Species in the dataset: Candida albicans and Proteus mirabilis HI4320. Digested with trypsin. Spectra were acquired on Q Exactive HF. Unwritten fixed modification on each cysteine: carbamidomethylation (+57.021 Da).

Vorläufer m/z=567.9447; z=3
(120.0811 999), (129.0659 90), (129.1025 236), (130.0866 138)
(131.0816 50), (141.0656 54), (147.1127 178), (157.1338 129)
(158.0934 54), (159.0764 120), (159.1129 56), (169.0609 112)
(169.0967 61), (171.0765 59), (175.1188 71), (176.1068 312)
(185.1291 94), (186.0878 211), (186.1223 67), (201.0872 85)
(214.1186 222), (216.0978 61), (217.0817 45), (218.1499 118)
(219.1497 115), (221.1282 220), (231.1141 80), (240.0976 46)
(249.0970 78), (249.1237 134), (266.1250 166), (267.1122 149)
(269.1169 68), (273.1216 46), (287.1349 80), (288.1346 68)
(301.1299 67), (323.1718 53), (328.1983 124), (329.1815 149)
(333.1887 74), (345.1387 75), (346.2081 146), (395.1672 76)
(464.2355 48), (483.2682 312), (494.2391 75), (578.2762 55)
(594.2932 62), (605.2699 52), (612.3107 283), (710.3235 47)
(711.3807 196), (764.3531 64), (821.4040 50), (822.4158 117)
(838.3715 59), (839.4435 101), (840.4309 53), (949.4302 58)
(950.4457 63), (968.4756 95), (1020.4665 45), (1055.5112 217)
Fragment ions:
immonium F 120.0811
y4 483.2682
y5 612.3107
y1-H2O 129.1025
b3 214.1186
internal FT-CO 221.1282
y9 1055.5112
internal GQ 186.0878
y6 711.3807
y1 147.1127
internal HQ 266.1250
y3-NH3 329.1815
y3 346.2081
y1-NH3 130.0866
internal FT 249.1237
y3-H2O 328.1983
internal TG 159.0764
y2 218.1499
y7-NH3 822.4158
y7 839.4435
y8 968.4756
internal FT-H2O 231.1141
internal TGQ 287.1349
internal EHQ 395.1672
internal QSE 345.1387
internal QVEH 494.2391
a3 186.1223
internal QS 216.0978
internal GQ-CO 158.0934
internal TG-H2O 141.0656
internal TG-CO 131.0816
internal GQS 273.1216
internal SE 217.0817
Peptide call: GGVFTGQSEQVEHQAK
How sure: 0.99
Precursor mass error: +0.3 ppm; Bond coverage: 10 of 15; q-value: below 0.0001; From protein: Membrane protein (Ccm1 protein) (ccm, B4F0H9); Neutral mass: 1700.812 Da; Stretches of unproven order: G1-V3, F4-Q7